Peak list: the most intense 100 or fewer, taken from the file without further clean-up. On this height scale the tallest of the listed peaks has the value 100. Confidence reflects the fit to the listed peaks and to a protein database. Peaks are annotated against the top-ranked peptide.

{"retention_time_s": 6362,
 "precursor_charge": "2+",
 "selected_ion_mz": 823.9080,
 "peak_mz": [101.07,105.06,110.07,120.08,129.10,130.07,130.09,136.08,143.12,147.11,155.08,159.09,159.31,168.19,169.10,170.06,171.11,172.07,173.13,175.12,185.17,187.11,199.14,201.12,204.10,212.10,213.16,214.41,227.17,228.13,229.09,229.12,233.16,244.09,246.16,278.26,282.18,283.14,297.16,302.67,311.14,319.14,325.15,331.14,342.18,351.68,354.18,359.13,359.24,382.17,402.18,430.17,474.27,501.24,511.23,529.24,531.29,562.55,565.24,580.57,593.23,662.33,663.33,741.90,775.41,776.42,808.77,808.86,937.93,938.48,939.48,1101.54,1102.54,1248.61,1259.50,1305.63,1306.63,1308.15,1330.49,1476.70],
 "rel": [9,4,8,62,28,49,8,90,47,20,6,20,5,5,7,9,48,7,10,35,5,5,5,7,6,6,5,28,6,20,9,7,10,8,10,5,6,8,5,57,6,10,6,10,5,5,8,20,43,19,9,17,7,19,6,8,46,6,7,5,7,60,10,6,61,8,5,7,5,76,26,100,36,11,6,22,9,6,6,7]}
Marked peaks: 175.12 [y1]; 246.16 [y2]; 359.24 [y3]; 474.27 [y4]; 531.29 [y5]; 662.33 [y6]; 775.41 [y7]; 938.48 [y8]; 1101.54 [y9]; 1248.61 [y10]; 1305.63 [y11]; 1476.70 [y13]; 171.11 [b2]; 228.13 [b3]; 342.18 [b4]; 325.15 [b4-NH3]; 382.17 [b5-NH3]; 529.24 [b6-NH3]; 143.12 [a2]; 172.07 [int GN]; 201.12 [int DI-CO]; 229.09 [int GNG]; 229.12 [int DI]; 283.14 [int FY-CO]; 311.14 [int FY]; 319.14 [int NGF]; 120.08 [immonium F]; 136.08 [immonium Y]; 663.33 [y6 M+1]; 776.42 [y7 M+1]; 939.48 [y8 M+1]; 1102.54 [y9 M+1]; 1306.63 [y11 M+1]
Peptide call: VAGNGFYYLMGDIAR (99%)
Explained intensity: 65%; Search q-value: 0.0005; Precursor neutral mass: 1645.801 Da; Order not fixed by the main ion series: V1-A2

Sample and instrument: Experimental condition: organism: mouse gut metagenome; material: faeces. Digested with trypsin. MS/MS on Q Exactive HF, fragmentation by HCD.